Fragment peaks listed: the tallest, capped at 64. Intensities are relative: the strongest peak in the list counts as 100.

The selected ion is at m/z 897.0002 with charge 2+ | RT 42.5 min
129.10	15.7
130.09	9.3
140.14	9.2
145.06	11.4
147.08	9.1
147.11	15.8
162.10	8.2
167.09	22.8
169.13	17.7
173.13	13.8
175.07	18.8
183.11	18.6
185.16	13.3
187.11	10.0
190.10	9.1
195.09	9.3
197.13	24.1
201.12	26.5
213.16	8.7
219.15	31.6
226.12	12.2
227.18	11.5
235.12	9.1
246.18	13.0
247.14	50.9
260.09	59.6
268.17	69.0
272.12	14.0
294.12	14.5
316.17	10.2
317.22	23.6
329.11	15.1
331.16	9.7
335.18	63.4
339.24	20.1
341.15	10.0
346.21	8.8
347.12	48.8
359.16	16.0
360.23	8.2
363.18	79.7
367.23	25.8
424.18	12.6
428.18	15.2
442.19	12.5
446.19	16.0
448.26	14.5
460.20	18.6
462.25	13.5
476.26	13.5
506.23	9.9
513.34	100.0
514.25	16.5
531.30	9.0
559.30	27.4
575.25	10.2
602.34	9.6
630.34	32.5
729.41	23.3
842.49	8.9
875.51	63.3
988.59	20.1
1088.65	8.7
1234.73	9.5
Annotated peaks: y1 +K = 147.11, y2 +V = 246.18, y3 +A = 317.22, y5 +PV = 513.34, y9 = 875.51, y10 +I = 988.59, y12 +FV = 1234.73, b2 +LS = 201.12, b5 +SGD = 460.20, y1-H2O = 129.10, y1-NH3 = 130.09, b2-H2O = 183.11, b5-H2O = 442.19, a2 = 173.13, internal PAG = 226.12, internal SGD = 260.09, internal PVA = 268.17, internal GDV = 272.12, internal VFV = 346.21, internal SSGD = 347.12, internal SGDV = 359.16, internal FVI = 360.23, internal PAGH = 363.18, internal PVAV = 367.23, internal PAGHPV = 559.30
ID: LSSGDVFVIPAGHPVAVK, 99%
Mods: none; Formula: C83H133N21O23; Monoisotopic mass: 1791.9883 Da; Precursor mass error: -1.4 ppm; Share of listed intensity explained: 54%; Precursor neutral mass: 1791.986 Da; Residues the ladder does not order: L1-S2, S3-D5, F7-V8, P10-H13, P14-V15

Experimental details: The peptides result from digestion with trypsin. Method used for fragmentation: HCD.